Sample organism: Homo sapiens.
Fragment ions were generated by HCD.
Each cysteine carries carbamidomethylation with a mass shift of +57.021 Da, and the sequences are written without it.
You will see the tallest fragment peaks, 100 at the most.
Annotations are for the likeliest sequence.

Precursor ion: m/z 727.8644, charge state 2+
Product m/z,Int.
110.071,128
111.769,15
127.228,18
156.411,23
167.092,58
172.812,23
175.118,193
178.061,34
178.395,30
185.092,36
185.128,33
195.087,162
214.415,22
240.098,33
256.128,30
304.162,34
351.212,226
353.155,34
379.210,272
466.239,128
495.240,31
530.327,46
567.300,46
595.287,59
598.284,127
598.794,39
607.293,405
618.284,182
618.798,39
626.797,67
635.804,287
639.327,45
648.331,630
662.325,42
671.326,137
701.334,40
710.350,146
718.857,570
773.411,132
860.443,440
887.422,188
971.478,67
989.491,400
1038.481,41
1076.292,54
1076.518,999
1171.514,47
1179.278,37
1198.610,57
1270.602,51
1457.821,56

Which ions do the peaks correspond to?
{"1076.518": "y10", "718.857": "parent-H2O(2+)", "860.443": "y8", "607.293": "y11(2+)", "989.491": "y9", "635.804": "y12(2+)", "379.210": "b4", "351.212": "a4", "175.118": "y1", "195.087": "int(GH)", "671.326": "y13(2+)", "773.411": "y7", "466.239": "b5", "110.071": "immonium H", "598.284": "y11-H2O(2+)", "626.797": "y12-H2O(2+)", "971.478": "y9-H2O", "595.287": "b6", "167.092": "int(GH-CO)", "1270.602": "y12", "530.327": "y4", "662.325": "y13-H2O(2+)", "1038.481": "b11", "304.162": "y2", "353.155": "int(AGHS)", "185.128": "b2", "495.240": "y9(2+)"}

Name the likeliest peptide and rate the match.
LAGHSESGGELIER
Match confidence: secure, 99%

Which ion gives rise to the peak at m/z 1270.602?
m/z 1270.602 = y12; the last 12 residues (GHSESGGELIER), charge 1+.

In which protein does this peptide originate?
GMP reductase 2 (GMPR2, Q9P2T1), residues 245 to 258.

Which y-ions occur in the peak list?
y1, y2, y4, y7, y8, y9, y10, y11, y12 and y13.

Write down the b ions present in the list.
b2, b4, b5, b6 and b11.